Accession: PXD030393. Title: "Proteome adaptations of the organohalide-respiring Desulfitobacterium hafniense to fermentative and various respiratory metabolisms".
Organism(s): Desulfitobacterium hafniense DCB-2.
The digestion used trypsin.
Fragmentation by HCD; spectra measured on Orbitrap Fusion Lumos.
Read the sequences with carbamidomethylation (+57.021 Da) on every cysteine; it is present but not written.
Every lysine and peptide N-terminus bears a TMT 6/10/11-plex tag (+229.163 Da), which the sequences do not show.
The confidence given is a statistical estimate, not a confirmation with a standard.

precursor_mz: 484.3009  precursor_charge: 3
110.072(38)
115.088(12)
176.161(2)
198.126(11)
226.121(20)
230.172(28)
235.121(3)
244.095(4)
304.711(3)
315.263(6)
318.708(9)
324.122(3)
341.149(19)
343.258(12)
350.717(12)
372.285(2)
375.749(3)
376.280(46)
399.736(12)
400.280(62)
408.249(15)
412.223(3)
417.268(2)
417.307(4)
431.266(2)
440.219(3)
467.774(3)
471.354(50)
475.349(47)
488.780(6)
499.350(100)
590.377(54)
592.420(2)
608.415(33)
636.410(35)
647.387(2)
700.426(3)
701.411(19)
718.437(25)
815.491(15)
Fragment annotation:
H immonium 110.07
int. PQ-CO 198.13
int. PQ 226.12
tag ion 230.17
int. HP 235.12
int. QD 244.10
a1 315.26
b4^2 318.71
int. PQD 341.15
b1 343.26
y4-H2O^2 350.72
a2 372.29
y1 376.28
y5-NH3^2 399.74
b2 400.28
y5^2 408.25
b6^2 431.27
int. PQDV 440.22
y6-H2O^2 467.77
a3 471.35
y2 475.35
b7^2 488.78
b3 499.35
y3 590.38
a4 608.42
b4 636.41
y4-H2O 700.43
y4-NH3 701.41
y4 718.44
y5 815.49
Best match: LGVHPQDVK
Estimated confidence: 0.99
PTMs: only the fixed ones; Elemental formula: C60[13C]8H113N15[15N]2O17; Calculated monoisotopic mass: 1449.8709 Da; Cleavages seen: 8 of 8; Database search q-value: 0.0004; Protein match: ABC transporter related (Dhaf_1945, B8FR70); Species: Desulfitobacterium hafniense; Measured neutral mass: 1449.881 Da